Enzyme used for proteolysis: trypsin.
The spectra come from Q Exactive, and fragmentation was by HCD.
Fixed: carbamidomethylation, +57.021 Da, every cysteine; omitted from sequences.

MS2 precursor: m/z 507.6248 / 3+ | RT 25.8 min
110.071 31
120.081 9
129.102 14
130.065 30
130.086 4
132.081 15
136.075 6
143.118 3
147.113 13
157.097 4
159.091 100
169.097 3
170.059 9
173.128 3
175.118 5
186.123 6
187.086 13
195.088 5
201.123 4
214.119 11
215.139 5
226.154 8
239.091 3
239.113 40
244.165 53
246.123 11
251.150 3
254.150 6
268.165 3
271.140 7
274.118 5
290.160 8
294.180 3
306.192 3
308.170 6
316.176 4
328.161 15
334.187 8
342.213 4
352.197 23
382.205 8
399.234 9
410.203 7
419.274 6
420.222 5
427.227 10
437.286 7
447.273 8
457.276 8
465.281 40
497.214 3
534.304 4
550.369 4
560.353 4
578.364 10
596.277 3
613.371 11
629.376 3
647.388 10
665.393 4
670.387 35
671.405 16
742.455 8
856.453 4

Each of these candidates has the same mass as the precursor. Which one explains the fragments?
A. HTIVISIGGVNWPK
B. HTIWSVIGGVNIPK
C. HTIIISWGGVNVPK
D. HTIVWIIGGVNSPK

C - HTIIISWGGVNVPK. Series b and y, matched ions: 4 for A, 4 for B, 10 for C and 4 for D.

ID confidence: confident
Peak annotations: 159.091 [immonium W], 244.165 [y2], 465.281 [b4], 239.113 [b2], 670.387 [y7], 110.071 [immonium H], 352.197 [b3], 328.161 [internal GGVN], 129.102 [y1-H2O], 147.113 [y1], 613.371 [y6], 214.119 [internal VN], 246.123 [internal SW-CO], 578.364 [b5], 647.388 [b6-H2O], 334.187 [b3-H2O], 226.154 [y2-H2O], 447.273 [b4-H2O], 457.276 [y4], 271.140 [internal GVN], 437.286 [a4], 186.123 [internal VN-CO], 215.139 [internal TI], 420.222 [y8-NH3 2+], 274.118 [internal SW], 665.393 [b6], 130.086 [y1-NH3], 157.097 [internal GV], 560.353 [b5-H2O], 201.123 [internal IS], 550.369 [a5], 173.128 [internal IS-CO]